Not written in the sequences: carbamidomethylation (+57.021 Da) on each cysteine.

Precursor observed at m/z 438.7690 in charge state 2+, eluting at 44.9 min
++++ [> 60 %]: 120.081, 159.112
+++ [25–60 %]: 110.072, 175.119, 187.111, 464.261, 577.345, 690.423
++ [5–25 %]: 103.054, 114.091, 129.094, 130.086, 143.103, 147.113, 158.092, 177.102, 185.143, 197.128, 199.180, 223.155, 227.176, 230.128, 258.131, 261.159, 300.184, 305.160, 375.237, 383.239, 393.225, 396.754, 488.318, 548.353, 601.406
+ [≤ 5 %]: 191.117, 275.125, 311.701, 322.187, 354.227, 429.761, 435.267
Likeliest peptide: SVLLAAFR
Probability correct: 99%
Modifications: none | Mass error: +0.6 ppm | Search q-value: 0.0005
Fragment annotation:
  159.112 a2
  120.081 immonium F
  464.261 y4
  690.423 y6
  577.345 y5
  175.119 y1
  199.180 int(LL-CO)
  227.176 int(LL)
  393.225 y3
  158.092 y1-NH3
  305.160 y2-NH3
  429.761 parent-H2O 2+
  322.187 y2

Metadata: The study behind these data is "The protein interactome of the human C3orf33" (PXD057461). The biological material was derived from Homo sapiens. RIPA/IP buffer lysis, anti-Flag M2 magnetic bead pull-down, 3xFlag peptide elution, reduction, alkylation, trypsin digestion, C18 desalting; LC-MS/MS on Q Exactive. Sample conditions: strain: U2OS; material: cells; genotype: stable expression of 3xFlag-tagged C3orf33; treatment: anti-Flag affinity purification; medium: DMEM high glucose with 10% FBS; extract: anti-Flag bead eluate (3xFlag peptide competition). Peptides were generated by digestion with trypsin. These spectra were measured on Q Exactive.